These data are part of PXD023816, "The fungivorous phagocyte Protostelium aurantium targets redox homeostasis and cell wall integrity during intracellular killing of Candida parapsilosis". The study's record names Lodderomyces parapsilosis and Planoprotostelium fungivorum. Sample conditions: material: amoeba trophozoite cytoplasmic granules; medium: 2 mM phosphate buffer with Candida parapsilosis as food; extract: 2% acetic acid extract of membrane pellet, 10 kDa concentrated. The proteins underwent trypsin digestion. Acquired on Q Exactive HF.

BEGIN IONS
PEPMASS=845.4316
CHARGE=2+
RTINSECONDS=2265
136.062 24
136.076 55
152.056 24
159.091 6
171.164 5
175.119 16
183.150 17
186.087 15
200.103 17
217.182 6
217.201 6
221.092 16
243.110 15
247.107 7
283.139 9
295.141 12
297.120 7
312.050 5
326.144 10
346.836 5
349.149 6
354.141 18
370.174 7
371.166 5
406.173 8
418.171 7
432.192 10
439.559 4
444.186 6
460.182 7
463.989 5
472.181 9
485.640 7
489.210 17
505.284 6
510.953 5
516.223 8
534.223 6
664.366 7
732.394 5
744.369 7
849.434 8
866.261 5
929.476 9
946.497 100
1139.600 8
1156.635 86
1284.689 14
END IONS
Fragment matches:
175.119: y1
664.366: y6
946.497: y9
1156.635: y11
1284.689: y13
221.092: b2
406.173: b4
744.369: b8
929.476: y9-NH3
1139.600: y11-NH3
516.223: b6-H2O
186.087: int. GQ
243.110: int. GGQ
283.139: int. PGQ
370.174: int. PGQS
136.076: Imm-Y
Sequence: YGGQGAPIPGQSTTSLR (90%)
Chemical formula: C72H116N22O25
Matched intensity: 57%
Backbone bonds with an ion: 6 of 16
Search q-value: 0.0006
Measured neutral mass: 1688.849 Da
Order taken from the database: Y1-G2, G3-Q4, G5-A6, P7-I8, P9-Q11, S12-L16